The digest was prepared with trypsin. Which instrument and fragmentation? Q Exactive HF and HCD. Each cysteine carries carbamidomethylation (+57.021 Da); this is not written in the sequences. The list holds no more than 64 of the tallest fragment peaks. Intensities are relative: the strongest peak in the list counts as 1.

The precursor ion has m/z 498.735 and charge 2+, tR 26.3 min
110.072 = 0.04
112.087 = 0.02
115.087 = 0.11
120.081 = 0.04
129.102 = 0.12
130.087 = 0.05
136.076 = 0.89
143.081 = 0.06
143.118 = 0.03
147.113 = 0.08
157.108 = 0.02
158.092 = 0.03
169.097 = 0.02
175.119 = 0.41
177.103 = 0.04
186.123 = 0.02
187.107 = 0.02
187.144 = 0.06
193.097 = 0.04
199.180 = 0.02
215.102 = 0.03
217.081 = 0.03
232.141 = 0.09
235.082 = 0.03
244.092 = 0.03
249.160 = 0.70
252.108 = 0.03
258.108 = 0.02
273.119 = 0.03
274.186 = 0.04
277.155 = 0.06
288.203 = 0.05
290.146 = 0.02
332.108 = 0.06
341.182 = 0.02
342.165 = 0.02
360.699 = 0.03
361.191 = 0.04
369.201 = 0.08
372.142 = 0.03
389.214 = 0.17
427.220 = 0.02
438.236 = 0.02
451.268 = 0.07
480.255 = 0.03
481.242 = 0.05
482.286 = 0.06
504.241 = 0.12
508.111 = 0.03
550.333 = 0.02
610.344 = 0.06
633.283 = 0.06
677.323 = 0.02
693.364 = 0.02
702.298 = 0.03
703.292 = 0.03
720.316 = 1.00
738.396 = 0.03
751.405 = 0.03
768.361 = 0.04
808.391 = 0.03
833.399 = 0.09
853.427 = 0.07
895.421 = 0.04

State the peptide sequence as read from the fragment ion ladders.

Converting the precursor at m/z 498.735 (2+) to neutral mass gives 995.455 Da.

y ladder (C-terminus first), start = water + proton (19.018):
y1 175.119: +156.101 = R
y2 290.146: +115.027 = D
y3 389.214: +99.068 = V
y4 504.241: +115.027 = D
y5 633.283: +129.042 = E
y6 720.316: +87.033 = S
y7 833.399: +113.083 = L/I
Subtracting the last y ion from MH+: 163.06 = Y

The peptide that matches is YISEDVDR, with a calculated mass of 995.456 Da. Telling L from I takes more than these masses.

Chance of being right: 0.99
Ion assignments: 112.087 [imm. R-NH3]; 136.076 [imm. Y]; 157.108 [y1-H2O]; 158.092 [y1-NH3]; 175.119 [y1]; 187.107 [int DV-CO]; 215.102 [int DV]; 217.081 [int SE]; 249.160 [a2]; 273.119 [y2-NH3]; 277.155 [b2]; 290.146 [y2]; 332.108 [int SED]; 389.214 [y3]; 504.241 [y4]; 633.283 [y5]; 702.298 [y6-H2O]; 703.292 [y6-NH3]; 720.316 [y6]; 833.399 [y7]